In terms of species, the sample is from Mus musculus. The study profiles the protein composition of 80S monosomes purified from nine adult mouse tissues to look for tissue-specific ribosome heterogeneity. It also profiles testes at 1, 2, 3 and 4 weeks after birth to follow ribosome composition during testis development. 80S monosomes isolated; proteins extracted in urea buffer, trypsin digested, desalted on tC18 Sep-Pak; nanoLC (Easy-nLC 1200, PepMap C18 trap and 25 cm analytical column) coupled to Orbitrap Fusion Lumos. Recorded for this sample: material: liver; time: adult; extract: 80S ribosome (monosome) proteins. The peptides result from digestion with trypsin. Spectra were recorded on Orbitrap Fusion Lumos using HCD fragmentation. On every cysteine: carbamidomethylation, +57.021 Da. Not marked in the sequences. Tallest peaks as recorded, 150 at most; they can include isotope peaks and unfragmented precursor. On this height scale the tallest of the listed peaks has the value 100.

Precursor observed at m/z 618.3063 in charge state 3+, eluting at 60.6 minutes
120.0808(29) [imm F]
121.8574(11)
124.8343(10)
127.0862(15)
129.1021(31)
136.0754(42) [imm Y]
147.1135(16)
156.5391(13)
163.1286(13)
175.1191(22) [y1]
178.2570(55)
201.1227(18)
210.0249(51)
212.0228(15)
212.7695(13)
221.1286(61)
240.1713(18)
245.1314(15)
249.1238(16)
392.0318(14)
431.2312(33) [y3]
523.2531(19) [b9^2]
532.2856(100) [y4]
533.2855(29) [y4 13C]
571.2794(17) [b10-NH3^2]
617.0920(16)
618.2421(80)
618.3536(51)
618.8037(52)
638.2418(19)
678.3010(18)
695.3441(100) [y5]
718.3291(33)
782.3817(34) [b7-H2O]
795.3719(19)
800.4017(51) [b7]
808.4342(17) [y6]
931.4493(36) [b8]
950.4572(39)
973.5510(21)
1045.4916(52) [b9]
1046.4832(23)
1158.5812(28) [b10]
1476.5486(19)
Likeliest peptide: NGFRPLDMNLYTQQR (0.99)
Elemental formula: C80H125N25O24S | Mass error: -4.3 ppm | Cleavages seen: 7 of 14 | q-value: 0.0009